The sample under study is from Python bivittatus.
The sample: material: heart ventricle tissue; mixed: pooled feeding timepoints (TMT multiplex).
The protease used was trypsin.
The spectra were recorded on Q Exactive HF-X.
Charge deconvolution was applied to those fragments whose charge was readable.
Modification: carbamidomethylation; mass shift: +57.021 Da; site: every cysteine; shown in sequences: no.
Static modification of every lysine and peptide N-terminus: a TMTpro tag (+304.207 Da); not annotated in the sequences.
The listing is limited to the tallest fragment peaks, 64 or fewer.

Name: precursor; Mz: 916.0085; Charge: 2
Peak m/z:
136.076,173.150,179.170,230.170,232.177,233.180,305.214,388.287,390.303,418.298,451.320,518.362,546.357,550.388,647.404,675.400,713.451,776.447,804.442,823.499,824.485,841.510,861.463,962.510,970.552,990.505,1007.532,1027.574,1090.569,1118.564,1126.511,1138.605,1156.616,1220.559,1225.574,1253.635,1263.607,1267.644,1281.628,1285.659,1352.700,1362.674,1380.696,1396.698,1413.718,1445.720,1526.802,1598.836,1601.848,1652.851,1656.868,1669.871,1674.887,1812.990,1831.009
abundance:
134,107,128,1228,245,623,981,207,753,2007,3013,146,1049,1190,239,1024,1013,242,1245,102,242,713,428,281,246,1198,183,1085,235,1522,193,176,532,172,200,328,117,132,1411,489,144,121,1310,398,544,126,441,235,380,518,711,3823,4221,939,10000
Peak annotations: 451.32 [y1+], 550.39 [y2+], 713.45 [y3+], 841.51 [y4+], 970.55 [y5+], 1027.57 [y6+], 1156.62 [y7+], 1285.66 [y8+], 1413.72 [y9+], 418.30 [b1+], 546.36 [b2+], 675.40 [b3+], 804.44 [b4+], 861.46 [b5+], 990.51 [b6+], 1118.56 [b7+], 1281.63 [b8+], 1380.70 [b9+], 823.50 [y4-H2O+], 824.49 [y4-NH3+], 1138.61 [y7-H2O+], 1267.64 [y8-H2O+], 1396.70 [y9-NH3+], 1263.61 [b8-H2O+], 1362.67 [b9-H2O+], 390.30 [a1+], 518.36 [a2+], 647.40 [a3+], 776.45 [a4+], 962.51 [a6+], 1090.57 [a7+], 1253.64 [a8+], 1352.70 [a9+], 1831.01 [parent+], 136.08 [immonium Y], 305.21 [cleaved tag]
Top hit: LQEEGEQYVK - near certain
PTMs: only the fixed ones
Formula: C69[13C]14H133N15[15N]4O26
Error: +0.2 ppm
Intensity explained: 70%
Cleavages seen: 9 of 9
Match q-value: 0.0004
Source protein: Sterol carrier protein 2 (SCP2, A0A9F2WCJ2)
Residues: 438-447
Residues whose order the peaks leave open: none